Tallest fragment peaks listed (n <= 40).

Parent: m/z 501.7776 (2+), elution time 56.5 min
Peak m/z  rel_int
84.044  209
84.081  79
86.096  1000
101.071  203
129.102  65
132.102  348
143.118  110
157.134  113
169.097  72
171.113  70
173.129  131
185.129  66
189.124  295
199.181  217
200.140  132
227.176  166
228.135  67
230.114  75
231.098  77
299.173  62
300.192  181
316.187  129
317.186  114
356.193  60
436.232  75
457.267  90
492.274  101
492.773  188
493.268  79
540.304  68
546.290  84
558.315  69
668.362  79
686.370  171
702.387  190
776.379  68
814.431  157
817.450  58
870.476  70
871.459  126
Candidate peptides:
1. ILTETQQGL (very high, 99%)
Mods: none; Elemental formula: C43H75N11O16; Explained intensity: 70%; Bond coverage: 6 of 8; From protein: Ankyrin repeat domain-containing protein 17 (ANKRD17, O75179); Stretches of unproven order: T3-E4
Peak assignments: 86.096 = imm L/I; 132.102 = y1; 189.124 = y2; 199.181 = a2; 84.044 = imm E-H2O; 101.071 = imm Q; 492.773 = precursor-H2O^2+; 686.370 = b6; 227.176 = b2; 814.431 = b7; 871.459 = b8; 317.186 = y3; 457.267 = b4; 546.290 = y5; 493.268 = precursor-NH3^2+; 668.362 = b6-H2O; 231.098 = int TE; 230.114 = int TQ; 171.113 = y2-H2O; 558.315 = b5; 776.379 = y7; 540.304 = b5-H2O; 299.173 = y3-H2O

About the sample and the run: The specimen is from Homo sapiens. Conditions of this sample: run type: fraction series; strain: SK-N-MC expressing HLA-A*02:01; material: cells; health: Ewing sarcoma; treatment: interferon gamma; dose: 100 IU/mL; time: 24 h; extract: HLA class I peptides (bb7.2 immunoprecipitation); fraction: 4. A protease was not used on the sample before the peptides were measured. Acquisition: HCD on Orbitrap Fusion.